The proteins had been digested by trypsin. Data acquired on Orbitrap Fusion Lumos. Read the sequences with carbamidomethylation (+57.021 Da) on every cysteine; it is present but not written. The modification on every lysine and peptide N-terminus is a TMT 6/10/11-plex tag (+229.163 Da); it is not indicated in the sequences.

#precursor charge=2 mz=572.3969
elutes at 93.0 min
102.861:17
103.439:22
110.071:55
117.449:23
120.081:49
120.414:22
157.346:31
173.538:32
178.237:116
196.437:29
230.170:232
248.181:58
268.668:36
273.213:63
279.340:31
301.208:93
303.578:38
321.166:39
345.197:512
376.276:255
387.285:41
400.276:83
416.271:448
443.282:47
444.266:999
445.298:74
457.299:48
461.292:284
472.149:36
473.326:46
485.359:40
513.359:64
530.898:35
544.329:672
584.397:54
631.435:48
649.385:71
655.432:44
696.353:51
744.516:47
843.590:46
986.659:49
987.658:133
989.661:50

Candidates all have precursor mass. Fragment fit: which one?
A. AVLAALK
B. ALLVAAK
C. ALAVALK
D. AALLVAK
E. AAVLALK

Choice A (AVLAALK).

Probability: 0.99
Explained peaks:
mz,ion
376.276,y_1 +K
631.435,y_4 +AAL
744.516,y_5 +L
843.590,y_6 +V
301.208,b_1 +A
400.276,b_2 +V
513.359,b_3 +L
584.397,b_4 +A
655.432,b_5 +A
273.213,a_1
485.359,a_3
230.170,tag ion